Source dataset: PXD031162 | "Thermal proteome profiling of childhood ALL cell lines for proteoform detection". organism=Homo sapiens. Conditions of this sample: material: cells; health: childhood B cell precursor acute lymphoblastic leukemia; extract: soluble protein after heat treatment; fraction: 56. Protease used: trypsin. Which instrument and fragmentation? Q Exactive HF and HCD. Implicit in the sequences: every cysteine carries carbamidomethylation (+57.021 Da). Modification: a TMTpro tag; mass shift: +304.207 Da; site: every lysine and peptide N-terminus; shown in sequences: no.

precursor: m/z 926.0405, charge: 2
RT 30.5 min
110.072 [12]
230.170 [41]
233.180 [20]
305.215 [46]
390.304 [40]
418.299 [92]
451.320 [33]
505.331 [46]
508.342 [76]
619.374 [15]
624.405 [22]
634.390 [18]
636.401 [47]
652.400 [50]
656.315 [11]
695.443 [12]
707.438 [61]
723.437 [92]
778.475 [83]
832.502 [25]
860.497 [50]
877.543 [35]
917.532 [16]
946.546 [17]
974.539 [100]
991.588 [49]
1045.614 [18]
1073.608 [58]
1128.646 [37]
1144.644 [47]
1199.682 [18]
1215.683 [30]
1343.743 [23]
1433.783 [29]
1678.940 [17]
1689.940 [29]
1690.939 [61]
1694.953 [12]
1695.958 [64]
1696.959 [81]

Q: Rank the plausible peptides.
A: ISFAHNVAAQGK
Confidence: almost certain, 99%

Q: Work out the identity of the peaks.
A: b6 (974.539), b4 (723.437), b1 (418.299), y5 (778.475), y2 (508.342), y4 (707.438), b7 (1073.608), b3 (652.400), b5 (860.497), y7 (991.588), b8 (1144.644), y3 (636.401), cleaved tag (305.215), b2 (505.331), a1 (390.304), y8 (1128.646), y6 (877.543), y1 (451.320), b9 (1215.683), y11 (1433.783), a5 (832.502), b10 (1343.743), a3 (624.405), y9 (1199.682), a7 (1045.614), b3-H2O (634.390), a6 (946.546), parent-NH3++ (917.532), y3-NH3 (619.374), a4 (695.443), H immonium (110.072)

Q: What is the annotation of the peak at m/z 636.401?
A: mz=636.401; ion=y3; description=the last 3 residues (QGK), charge 1+

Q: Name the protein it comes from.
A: Rab GDP dissociation inhibitor beta (GDI2, P50395), residues 337 to 348.